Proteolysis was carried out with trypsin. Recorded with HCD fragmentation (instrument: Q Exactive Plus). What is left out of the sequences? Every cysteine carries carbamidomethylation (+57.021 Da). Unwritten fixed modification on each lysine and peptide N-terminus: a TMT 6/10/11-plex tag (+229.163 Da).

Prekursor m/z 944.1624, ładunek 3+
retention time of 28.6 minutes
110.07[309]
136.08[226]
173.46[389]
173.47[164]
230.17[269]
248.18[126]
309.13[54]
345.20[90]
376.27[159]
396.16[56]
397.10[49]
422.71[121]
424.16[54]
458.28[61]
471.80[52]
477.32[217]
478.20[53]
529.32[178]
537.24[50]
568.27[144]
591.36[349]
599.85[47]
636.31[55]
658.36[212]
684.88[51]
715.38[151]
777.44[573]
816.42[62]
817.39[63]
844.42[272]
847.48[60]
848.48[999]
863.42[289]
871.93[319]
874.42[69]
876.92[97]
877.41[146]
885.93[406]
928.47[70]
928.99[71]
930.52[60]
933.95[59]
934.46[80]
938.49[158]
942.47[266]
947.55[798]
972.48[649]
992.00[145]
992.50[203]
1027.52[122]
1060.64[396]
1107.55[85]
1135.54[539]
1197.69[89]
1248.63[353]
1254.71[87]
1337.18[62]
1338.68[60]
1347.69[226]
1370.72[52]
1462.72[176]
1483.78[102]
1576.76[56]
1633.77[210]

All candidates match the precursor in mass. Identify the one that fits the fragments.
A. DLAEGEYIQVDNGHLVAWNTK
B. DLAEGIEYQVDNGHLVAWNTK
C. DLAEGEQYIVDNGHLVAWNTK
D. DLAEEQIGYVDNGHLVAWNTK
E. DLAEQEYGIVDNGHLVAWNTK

Choice C, DLAEGEQYIVDNGHLVAWNTK.

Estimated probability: 0.99
Peak assignments: {"110.07": "H immonium", "136.08": "Y immonium", "230.17": "cleaved tag", "309.13": "int(NGH)", "345.20": "b1", "376.27": "y1", "424.16": "int(DNGH)", "458.28": "b2", "477.32": "y2", "529.32": "b3", "591.36": "y3", "658.36": "b4", "684.88": "y10(2+)", "715.38": "b5", "777.44": "y4", "844.42": "b6", "848.48": "y5", "876.92": "b14-H2O(2+)", "877.41": "b14-NH3(2+)", "885.93": "b14(2+)", "930.52": "y6-NH3", "933.95": "b15-NH3(2+)", "934.46": "b15-NH3(2+) isotope", "938.49": "prec-NH3(3+)", "942.47": "b15(2+)", "947.55": "y6", "972.48": "b7", "992.00": "b16(2+)", "992.50": "b16(2+) isotope", "1027.52": "b17(2+)", "1060.64": "y7", "1107.55": "a8", "1135.54": "b8", "1197.69": "y8", "1248.63": "b9", "1254.71": "y9", "1347.69": "b10", "1462.72": "b11", "1483.78": "y11", "1576.76": "b12", "1633.77": "b13"}